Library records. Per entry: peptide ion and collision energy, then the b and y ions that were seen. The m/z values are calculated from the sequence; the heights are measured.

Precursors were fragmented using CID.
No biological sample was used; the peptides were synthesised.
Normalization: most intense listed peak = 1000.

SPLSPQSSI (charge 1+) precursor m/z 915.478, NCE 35
385.208; 40 (b4),
434.225; 30 (y4),
531.277; 1000 (y5),
610.320; 100 (b6),
618.309; 290 (y6),
697.352; 100 (b7),
731.393; 50 (y7),
784.384; 170 (b8),
828.446; 30 (y8)

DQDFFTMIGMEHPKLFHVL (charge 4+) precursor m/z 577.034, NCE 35
244.093; 57 (b2),
359.120; 29 (b3),
427.268; 29 (y7++),
436.569; 71 (y11+++),
474.264; 400 (y12+++),
495.798; 29 (y8++),
506.188; 43 (b4),
517.944; 214 (y13+++),
551.627; 200 (y14+++),
559.918; 100 (b14+++),
560.319; 71 (y9++),
600.649; 100 (y15+++),
625.839; 243 (y10++),
649.672; 100 (y16+++),
653.257; 57 (b5),
654.350; 1000 (y11++),
688.014; 243 (y17+++),
692.322; 71 (b17+++),
710.892; 671 (y12++),
725.345; 71 (b18+++),
726.800; 29 (b12++),
754.304; 129 (b6),
756.477; 29 (y6),
776.412; 200 (y13++),
826.936; 71 (y14++),
853.529; 14 (y7),
885.345; 314 (b7),
900.470; 43 (y15++)

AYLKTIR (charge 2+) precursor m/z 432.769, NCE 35
175.119; 100 (y1),
235.108; 510 (b2),
259.176; 30 (y4++),
288.203; 80 (y2),
289.171; 10 (b5++),
315.719; 550 (y5++),
345.713; 20 (b6++),
348.192; 100 (b3),
389.251; 740 (y3),
397.250; 480 (y6++),
476.287; 20 (b4),
517.346; 1000 (y4),
577.334; 30 (b5),
630.430; 970 (y5),
690.419; 20 (b6),
793.493; 10 (y6)

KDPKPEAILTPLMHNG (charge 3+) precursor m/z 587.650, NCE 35
229.594; 21 (y4++),
244.129; 52 (b2),
286.136; 21 (y5++),
327.141; 186 (y3),
334.663; 124 (y6++),
341.182; 72 (b3),
383.708; 31 (b7++),
385.187; 72 (y7++),
440.250; 361 (b8++),
441.729; 1000 (y8++),
458.182; 41 (y4),
469.277; 31 (b4),
496.792; 155 (b9++),
533.789; 82 (y10++),
547.316; 206 (b10++),
566.330; 21 (b5),
571.266; 41 (y5),
646.837; 31 (y12++),
652.385; 41 (b12++),
668.318; 505 (y6),
695.372; 21 (b6),
717.905; 52 (b13++),
759.411; 320 (y14++),
766.409; 31 (b7),
769.366; 237 (y7),
786.434; 52 (b14++),
816.924; 144 (y15++),
879.493; 62 (b8),
882.450; 93 (y8),
992.578; 31 (b9),
1093.625; 31 (b10),
1292.667; 10 (y12)

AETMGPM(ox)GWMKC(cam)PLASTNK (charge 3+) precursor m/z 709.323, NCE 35
201.087; 10 (b2),
261.156; 10 (y2),
302.135; 90 (b3),
365.708; 40 (y7++),
433.175; 30 (b4),
445.724; 40 (y8++),
449.235; 60 (y4),
490.197; 40 (b5),
509.771; 40 (y9++),
520.273; 70 (y5),
575.291; 10 (y10++),
618.764; 20 (b11++),
633.357; 60 (y6),
668.331; 30 (y11++),
698.779; 130 (b12++),
730.409; 270 (y7),
747.306; 20 (b13++),
770.359; 20 (y13++),
803.848; 60 (b14++),
818.886; 490 (y14++),
839.366; 60 (b15++),
847.397; 960 (y15++),
890.440; 50 (y8),
912.917; 450 (y16++),
933.406; 20 (b17++),
963.441; 1000 (y17++),
977.386; 20 (b9),
990.428; 40 (b18++),
1018.535; 20 (y9),
1027.962; 10 (y18++),
1108.426; 10 (b10)